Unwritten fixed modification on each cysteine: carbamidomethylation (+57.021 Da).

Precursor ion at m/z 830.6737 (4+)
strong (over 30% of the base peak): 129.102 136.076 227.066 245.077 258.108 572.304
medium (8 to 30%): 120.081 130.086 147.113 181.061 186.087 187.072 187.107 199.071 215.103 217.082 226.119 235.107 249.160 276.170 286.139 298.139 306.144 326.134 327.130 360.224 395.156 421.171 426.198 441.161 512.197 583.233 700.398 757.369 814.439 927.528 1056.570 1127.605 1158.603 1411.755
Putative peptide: EDVDAAYIKEQEEIFKGQVAELNKPDNVK
Confidence: fairly confident
PTMs: none | Chemical formula: C146H231N37O51 | Monoisotopic mass: 3318.6620 Da | Error: +1.1 ppm | Backbone bonds with an ion: 10 of 28 | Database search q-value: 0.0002 | Protein: Elongation factor Ts (tsf, P61339) | Measured neutral mass: 3318.666 Da
Labelled peaks:
120.081,immonium F
129.102,y1-H2O
130.086,y1-NH3
136.076,immonium Y
147.113,y1
186.087,int(GQ)
187.072,int(DA)
187.107,int(DV-CO)
215.103,int(DV)
217.082,a2
227.066,b2-H2O
235.107,int(AY)
245.077,b2
258.108,int(EQ)
276.170,int(FK)
286.139,int(VDA)
306.144,int(AAY)
326.134,b3-H2O
327.130,int(PDN)
360.224,y3
421.171,int(DAAY)
426.198,int(PDNV)
441.161,b4-H2O
512.197,b5-H2O
572.304,y5
583.233,b6-H2O
700.398,y6
814.439,y7
927.528,y8
1056.570,y9
1127.605,y10
1411.755,y13

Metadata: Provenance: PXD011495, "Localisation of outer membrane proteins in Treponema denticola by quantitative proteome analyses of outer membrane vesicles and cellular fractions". The specimen is from Treponema denticola ATCC 35405. Conditions of this sample: strain: ATCC 35405. Digest: trypsin. Instrument of acquisition: Q Exactive.